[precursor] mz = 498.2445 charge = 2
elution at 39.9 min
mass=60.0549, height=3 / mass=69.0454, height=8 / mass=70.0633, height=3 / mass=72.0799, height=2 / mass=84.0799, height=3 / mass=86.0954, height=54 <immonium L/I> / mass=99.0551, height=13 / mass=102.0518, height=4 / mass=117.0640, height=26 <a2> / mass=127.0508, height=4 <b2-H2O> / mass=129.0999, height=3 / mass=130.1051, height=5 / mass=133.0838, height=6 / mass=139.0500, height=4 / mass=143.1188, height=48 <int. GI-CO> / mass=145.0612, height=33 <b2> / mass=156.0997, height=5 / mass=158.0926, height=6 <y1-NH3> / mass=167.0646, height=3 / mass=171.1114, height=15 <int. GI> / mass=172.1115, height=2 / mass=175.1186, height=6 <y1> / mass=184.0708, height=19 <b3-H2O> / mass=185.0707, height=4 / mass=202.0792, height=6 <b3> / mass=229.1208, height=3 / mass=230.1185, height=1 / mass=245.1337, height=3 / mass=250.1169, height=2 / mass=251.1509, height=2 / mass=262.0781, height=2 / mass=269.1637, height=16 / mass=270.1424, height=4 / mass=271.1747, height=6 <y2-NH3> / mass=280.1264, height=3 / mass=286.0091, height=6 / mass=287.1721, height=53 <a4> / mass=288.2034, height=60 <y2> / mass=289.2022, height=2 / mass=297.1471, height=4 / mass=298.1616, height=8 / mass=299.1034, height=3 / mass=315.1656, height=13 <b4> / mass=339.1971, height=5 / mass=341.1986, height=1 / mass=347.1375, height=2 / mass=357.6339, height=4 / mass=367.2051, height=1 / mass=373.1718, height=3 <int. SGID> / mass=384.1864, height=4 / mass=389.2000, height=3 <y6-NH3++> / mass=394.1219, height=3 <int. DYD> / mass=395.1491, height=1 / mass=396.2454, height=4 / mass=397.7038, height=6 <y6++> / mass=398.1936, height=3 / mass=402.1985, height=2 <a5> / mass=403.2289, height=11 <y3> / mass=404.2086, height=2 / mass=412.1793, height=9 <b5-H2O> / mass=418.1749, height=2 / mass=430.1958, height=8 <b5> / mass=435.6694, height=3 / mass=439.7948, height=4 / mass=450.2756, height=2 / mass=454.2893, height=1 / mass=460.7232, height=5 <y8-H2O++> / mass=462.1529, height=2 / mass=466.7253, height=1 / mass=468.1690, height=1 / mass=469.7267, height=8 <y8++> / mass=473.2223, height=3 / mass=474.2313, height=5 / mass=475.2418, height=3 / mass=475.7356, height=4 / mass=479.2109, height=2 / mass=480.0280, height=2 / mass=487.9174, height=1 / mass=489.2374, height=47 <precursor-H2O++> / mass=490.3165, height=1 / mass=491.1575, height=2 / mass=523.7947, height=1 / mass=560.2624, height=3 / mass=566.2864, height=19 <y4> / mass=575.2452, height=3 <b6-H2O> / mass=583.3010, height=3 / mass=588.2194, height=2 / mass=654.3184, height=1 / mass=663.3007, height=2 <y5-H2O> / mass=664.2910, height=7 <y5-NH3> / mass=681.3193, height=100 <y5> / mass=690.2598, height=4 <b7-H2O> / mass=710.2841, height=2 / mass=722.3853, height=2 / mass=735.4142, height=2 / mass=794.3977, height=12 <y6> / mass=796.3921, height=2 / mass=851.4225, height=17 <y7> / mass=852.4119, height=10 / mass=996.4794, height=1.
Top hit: GSGIDYDLR (firm)
Modifications: none
Precursor error: +2.5 ppm
Explained intensity: 73%
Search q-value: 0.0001
Neutral mass: 994.474 Da
Residues whose order the peaks leave open: none

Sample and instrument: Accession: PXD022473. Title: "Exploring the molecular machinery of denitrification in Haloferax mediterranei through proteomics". The biological material was derived from Haloferax mediterranei ATCC 33500. The sample: strain: R-4 (ATCC 33500); material: membrane fraction (detergent micelles); genotype: wild type; treatment: anaerobic with 50 mM nitrate (denitrifying); time: 6 days anaerobic incubation; medium: 20% salt water with 0.5% yeast extract; extract: Triton X-100 solubilised membrane proteins; method: reversed-phase peptide LC, positive ESI QTOF, Auto MS/MS. Digestion was done with trypsin. Fragmentation was done with CID.